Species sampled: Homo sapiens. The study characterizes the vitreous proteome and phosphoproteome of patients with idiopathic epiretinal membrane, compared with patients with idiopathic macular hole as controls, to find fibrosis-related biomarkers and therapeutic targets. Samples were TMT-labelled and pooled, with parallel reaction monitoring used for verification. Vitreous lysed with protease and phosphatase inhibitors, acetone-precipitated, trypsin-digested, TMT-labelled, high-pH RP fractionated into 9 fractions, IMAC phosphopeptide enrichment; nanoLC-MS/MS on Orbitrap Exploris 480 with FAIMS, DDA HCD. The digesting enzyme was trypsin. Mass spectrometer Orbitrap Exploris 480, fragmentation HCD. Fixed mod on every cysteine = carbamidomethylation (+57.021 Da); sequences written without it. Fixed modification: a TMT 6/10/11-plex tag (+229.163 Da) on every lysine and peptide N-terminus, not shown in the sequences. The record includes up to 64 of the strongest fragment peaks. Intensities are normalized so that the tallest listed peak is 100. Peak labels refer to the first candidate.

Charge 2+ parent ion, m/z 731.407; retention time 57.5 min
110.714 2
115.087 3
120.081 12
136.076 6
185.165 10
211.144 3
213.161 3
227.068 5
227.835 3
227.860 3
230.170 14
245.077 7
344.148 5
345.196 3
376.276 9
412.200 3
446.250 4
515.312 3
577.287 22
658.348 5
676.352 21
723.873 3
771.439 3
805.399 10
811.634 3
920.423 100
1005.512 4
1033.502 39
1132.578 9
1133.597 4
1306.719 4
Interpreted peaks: b1 +D = 345.196 | b2 +T = 446.250 | b3 +M = 577.287 | b4 +V = 676.352 | b5 +E = 805.399 | b6 +D = 920.423 | b7 +L = 1033.502 | b8 +V = 1132.578 | y2-H2O = 213.161 | b4-H2O = 658.348 | a7 = 1005.512 | int(ED-H2O) = 227.068 | int(ED) = 245.077 | int(VED) = 344.148 | intact tag = 230.170
Candidates, best first:
1. DTMVEDLVVLV: very high
Molecular formula: C62[13C]4H113N12[15N]O21S
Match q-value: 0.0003
Taxon: Homo sapiens
Specificity: one end was not made by the enzyme